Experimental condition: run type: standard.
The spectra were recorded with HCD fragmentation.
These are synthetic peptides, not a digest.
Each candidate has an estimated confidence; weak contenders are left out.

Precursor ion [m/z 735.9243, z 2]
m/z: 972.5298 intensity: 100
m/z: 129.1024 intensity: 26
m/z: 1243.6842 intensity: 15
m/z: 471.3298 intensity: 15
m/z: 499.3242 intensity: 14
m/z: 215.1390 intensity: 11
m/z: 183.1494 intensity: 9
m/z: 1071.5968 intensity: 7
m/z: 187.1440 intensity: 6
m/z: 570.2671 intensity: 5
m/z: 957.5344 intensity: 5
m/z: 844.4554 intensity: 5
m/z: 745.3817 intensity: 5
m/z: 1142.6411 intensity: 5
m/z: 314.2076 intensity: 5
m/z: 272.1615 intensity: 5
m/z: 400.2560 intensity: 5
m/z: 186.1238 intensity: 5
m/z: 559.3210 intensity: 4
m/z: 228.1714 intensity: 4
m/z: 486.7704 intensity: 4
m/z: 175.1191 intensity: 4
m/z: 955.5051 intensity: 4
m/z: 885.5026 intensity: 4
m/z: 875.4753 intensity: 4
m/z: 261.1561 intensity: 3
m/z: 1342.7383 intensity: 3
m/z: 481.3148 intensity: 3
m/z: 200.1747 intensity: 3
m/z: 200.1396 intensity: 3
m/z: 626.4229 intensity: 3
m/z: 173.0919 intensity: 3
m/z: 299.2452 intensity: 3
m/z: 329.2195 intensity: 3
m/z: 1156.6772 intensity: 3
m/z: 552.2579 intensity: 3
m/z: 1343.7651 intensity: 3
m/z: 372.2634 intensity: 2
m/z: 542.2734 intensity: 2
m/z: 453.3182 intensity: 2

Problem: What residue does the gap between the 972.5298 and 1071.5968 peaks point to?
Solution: The gap amounts to 99.0670; the matching residue is valine (V) at residue mass 99.0684.

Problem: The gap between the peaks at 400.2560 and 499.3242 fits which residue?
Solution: It works out to 99.0682, which fits valine (V) (residue mass 99.0684).

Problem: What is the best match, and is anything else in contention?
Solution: KVTAVPGGLIC(cam)SLR (99%)

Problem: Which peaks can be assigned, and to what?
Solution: 175.1191 = y(1)+, 875.4753 = y(8)+, 972.5298 = y(9)+, 486.7704 = y(9)++, 1071.5968 = y(10)+, 1142.6411 = y(11)+, 1243.6842 = y(12)+, 1342.7383 = y(13)+, 228.1714 = b(2)+, 329.2195 = b(3)+, 400.2560 = b(4)+, 499.3242 = b(5)+, 955.5051 = y(9)-NH3+, 481.3148 = b(5)-H2O+, 200.1747 = a(2)+, 372.2634 = a(4)+, 471.3298 = a(5)+, 173.0919 = TA internal, 272.1615 = VTA internal

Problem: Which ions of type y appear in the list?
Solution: y1, y8, y9, y10, y11, y12 and y13.

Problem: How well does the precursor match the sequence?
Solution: The m/z should be 735.9267 in theory, so the error is -3.2 ppm.

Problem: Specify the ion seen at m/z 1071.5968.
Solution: Peak m/z 1071.5968 -> y(10)+: the last 10 residues (VPGGLICSLR), charge 1+.

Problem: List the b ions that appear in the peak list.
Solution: b2, b3, b4 and b5.